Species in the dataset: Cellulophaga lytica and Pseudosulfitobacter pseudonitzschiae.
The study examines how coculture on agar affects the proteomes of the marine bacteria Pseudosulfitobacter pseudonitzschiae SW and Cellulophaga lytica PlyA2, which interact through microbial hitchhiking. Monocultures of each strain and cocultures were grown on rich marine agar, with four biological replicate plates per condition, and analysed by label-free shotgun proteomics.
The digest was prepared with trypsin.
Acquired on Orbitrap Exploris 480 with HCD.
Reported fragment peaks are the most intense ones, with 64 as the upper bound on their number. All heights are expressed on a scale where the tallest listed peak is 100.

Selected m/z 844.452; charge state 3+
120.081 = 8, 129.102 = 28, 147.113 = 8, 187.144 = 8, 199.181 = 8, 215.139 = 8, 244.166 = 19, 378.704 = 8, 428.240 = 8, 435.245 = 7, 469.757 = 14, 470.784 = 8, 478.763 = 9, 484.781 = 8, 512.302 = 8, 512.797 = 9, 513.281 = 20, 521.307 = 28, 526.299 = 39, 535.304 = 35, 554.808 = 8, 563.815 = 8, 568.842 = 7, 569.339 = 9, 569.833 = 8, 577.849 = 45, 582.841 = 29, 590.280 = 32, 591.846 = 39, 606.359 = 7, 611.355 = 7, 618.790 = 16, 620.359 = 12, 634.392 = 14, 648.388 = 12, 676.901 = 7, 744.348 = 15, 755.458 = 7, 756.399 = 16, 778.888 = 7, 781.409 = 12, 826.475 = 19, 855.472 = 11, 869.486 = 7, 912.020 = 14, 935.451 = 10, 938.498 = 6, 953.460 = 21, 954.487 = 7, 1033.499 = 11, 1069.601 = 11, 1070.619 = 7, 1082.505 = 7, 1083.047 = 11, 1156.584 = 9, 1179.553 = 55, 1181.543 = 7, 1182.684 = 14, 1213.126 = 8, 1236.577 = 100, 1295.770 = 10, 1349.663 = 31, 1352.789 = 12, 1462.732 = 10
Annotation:
1236.577 → y12
1179.553 → y11
526.299 → b10-H2O 2+
591.846 → b11 2+
535.304 → b10 2+
590.280 → y11 2+
1349.663 → y13
582.841 → b11-H2O 2+
129.102 → y1-H2O
953.460 → y9
513.281 → b5
756.399 → b7
618.790 → y12 2+
1182.684 → b11
469.757 → b9-H2O 2+
648.388 → b12 2+
1352.789 → b13
781.409 → y7
855.472 → b8
1069.601 → b10
935.451 → y9-H2O
1295.770 → b12
1462.732 → y14
478.763 → b9 2+
215.139 → internal TI
378.704 → b7 2+
428.240 → b8 2+
120.081 → b2-NH3 2+
147.113 → y1
187.144 → internal TI-CO
1082.505 → y10
676.901 → b13 2+
938.498 → b9-H2O
Rank 1: RVAADKDVTILIGPEGDFSSAEIK (prob. 0.99)
PTMs: none | Formula: C111H183N29O38 | Share of listed intensity explained: 65% | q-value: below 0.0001 | Protein match: Ribosomal RNA small subunit methyltransferase E (Celly_2594, F0RIR7) | Taxon: Cellulophaga lytica | Order not shown by the fragments: R1-D5, K6-D7, G16-D17, F18-I23